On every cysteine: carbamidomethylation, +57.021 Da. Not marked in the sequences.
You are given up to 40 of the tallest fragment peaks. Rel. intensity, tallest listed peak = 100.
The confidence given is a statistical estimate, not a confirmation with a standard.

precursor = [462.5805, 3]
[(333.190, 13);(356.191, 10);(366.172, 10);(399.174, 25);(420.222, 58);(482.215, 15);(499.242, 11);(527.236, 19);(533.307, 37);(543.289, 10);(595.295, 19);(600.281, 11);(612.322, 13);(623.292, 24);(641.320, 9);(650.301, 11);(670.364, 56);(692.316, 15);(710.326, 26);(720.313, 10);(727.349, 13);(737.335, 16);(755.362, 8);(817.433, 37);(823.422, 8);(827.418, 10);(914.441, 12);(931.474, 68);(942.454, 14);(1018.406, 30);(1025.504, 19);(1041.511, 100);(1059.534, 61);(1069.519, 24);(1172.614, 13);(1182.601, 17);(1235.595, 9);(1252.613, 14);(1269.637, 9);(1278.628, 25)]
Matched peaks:
333.19  y2 +WK
420.22  y3 +S
533.31  y4 +I
670.36  y5 +H
817.43  y6 +F
931.47  y7 +N
1059.53  y8 +Q
1172.61  y9 +I
914.44  y7-17
1269.64  y10-17
356.19  int. NIQ
399.17  int. NFH
527.24  int. QNFH
Candidates, best first:
1. VNIQNFHISWK	high
Modified residues: none
Calculated mass: 1384.7252 Da
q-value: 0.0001
Protein match: Alpha-actinin-1 (Actn1, Q7TPR4)
Precursor neutral mass: 1384.720 Da

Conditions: Taxon: Mus musculus. The protease used was trypsin. The measurements were made on timsTOF Pro. Multiply charged fragments may be listed at their singly charged m/z, since the data were charge-deconvoluted.